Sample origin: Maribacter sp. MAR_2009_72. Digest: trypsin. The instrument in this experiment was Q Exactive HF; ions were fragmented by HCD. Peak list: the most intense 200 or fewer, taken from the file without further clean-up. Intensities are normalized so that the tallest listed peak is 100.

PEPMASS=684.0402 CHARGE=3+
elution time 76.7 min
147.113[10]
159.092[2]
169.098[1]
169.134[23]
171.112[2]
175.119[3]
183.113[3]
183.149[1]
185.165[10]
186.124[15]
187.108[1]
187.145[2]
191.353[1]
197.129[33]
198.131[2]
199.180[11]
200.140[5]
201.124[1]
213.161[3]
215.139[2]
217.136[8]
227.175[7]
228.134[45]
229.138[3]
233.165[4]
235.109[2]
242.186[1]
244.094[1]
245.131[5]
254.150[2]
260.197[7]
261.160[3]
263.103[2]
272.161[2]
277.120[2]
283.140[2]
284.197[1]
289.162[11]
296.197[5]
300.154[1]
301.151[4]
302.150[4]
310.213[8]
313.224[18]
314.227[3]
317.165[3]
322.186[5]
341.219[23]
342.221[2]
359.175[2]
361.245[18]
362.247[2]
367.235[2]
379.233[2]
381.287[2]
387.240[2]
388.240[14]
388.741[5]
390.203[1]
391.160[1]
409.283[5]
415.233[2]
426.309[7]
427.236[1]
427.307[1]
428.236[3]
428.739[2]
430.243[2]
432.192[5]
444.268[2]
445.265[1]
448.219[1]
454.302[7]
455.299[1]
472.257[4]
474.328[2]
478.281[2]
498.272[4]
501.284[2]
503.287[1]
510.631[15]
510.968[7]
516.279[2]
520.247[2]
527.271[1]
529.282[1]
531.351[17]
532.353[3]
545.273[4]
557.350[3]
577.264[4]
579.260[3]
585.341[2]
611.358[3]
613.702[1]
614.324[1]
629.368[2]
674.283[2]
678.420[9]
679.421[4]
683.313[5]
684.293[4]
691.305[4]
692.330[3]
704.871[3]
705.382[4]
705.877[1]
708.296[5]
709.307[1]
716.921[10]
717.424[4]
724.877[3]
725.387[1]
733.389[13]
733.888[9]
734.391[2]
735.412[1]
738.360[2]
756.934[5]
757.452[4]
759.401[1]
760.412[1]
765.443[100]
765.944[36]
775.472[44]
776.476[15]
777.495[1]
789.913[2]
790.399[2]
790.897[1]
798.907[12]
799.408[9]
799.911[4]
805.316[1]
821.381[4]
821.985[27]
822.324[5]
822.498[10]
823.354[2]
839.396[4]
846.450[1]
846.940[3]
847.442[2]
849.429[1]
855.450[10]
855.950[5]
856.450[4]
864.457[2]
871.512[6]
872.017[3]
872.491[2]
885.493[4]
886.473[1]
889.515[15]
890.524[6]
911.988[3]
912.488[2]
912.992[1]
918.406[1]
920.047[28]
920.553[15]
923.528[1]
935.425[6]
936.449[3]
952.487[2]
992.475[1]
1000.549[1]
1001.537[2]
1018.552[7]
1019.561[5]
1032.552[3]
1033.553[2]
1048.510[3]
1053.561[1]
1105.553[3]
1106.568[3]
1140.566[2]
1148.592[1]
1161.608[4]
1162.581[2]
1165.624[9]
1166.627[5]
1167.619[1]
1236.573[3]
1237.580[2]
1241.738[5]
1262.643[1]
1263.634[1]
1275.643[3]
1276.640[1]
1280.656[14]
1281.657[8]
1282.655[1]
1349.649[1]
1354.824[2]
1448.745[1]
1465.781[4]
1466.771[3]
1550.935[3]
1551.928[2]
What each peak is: 147.113 is y1 +K, 260.197 is y2 +L, 361.245 is y3 +T, 474.328 is y4 +I, 531.351 is y5 +G, 678.420 is y6 +F, 775.472 is y7 +P, 388.240 is y7^2, 889.515 is y8 +N, 445.265 is y8^2, 1018.552 is y9 +E, 1165.624 is y10 +F, 1280.656 is y11 +D, 704.871 is y12^2 +K, 1465.781 is y13 +G, 733.389 is y13^2, 798.907 is y14^2 +M, 855.450 is y15^2 +L, 911.988 is y16^2 +I, 228.134 is b3 +GGL, 341.219 is b4 +I, 454.302 is b5 +L, 585.341 is b6 +M, 885.493 is b9 +GKD, 1032.552 is b10 +F, 1161.608 is b11 +E, 1275.643 is b12 +N, 242.186 is y2-H2O, 379.233 is y7-H2O^2, 871.512 is y8-H2O, 872.491 is y8-NH3, 1000.549 is y9-H2O, 1001.537 is y9-NH3, 1148.592 is y10-NH3, 1262.643 is y11-H2O, 1448.745 is y13-NH3, 724.877 is y13-NH3^2, 790.399 is y14-NH3^2, 846.450 is y15-H2O^2, 846.940 is y15-NH3^2, 200.140 is a3, 313.224 is a4, 426.309 is a5, 557.350 is a6, 254.150 is internal-GIT-H2O, 272.161 is internal-GIT, 284.197 is internal-GLI, 301.151 is internal-GKD, 302.150 is internal-PFG, 317.165 is internal-MGK, 391.160 is internal-FEN, 415.233 is internal-PFGI, 432.192 is internal-MGKD, 448.219 is internal-GKDF, 516.279 is internal-PFGIT, 629.368 is internal-PFGITL, 229.138 is b3 13C, 314.227 is a4 13C, 342.221 is b4 13C, 362.247 is y3 13C, 388.741 is y7^2 13C, 532.353 is y5 13C, 679.421 is y6 13C, 733.888 is y13^2 13C, 734.391 is y13^2 13C2, 776.476 is y7 13C, 790.897 is y14-NH3^2 13C, 799.408 is y14^2 13C, 799.911 is y14^2 13C2, 847.442 is y15-NH3^2 13C, 855.950 is y15^2 13C, 856.450 is y15^2 13C2, 890.524 is y8 13C, 912.488 is y16^2 13C, 912.992 is y16^2 13C2, 1019.561 is y9 13C, 1033.553 is b10 13C, 1166.627 is y10 13C, 1276.640 is b12 13C, 1281.657 is y11 13C, 1282.655 is y11 13C2
Putative IDs:
1. GGLILMGKDFENPFGITLK (99%)
Molecular formula: C95H152N22O26S; Precursor mass error: +0.9 ppm; Explained intensity: 45%; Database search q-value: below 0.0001